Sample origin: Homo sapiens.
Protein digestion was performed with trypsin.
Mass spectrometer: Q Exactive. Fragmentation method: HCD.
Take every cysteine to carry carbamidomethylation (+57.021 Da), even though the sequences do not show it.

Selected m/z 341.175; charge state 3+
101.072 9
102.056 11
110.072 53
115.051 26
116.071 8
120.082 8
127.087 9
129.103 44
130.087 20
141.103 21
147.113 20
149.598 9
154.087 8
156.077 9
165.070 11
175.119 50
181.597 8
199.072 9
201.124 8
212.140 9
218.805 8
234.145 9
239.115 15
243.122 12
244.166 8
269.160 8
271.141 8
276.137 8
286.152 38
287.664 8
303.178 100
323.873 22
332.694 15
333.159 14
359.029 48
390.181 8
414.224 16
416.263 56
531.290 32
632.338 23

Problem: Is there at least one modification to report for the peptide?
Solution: Affirmative: oxidation on M1 and a diglycine remnant of ubiquitin on K2.

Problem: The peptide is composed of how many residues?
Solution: 7 residues.

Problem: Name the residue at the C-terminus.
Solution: Arginine (R).

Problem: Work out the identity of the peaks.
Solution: 175.12 -> y_1 | 303.18 -> y_2 | 416.26 -> y_3 | 531.29 -> y_4 | 632.34 -> y_5 | 390.18 -> b_2 | 286.15 -> y_2-NH3 | 101.07 -> imm Q

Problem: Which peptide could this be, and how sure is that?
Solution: M[+15.9949]K[+114.0429]TDIQR
Probability: 0.99
Runners-up: n/a

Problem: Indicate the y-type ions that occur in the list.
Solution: y1, y2, y3, y4 and y5.

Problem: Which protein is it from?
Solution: ATP-dependent 6-phosphofructokinase, liver type (PFKL, P17858), residues 615 to 621.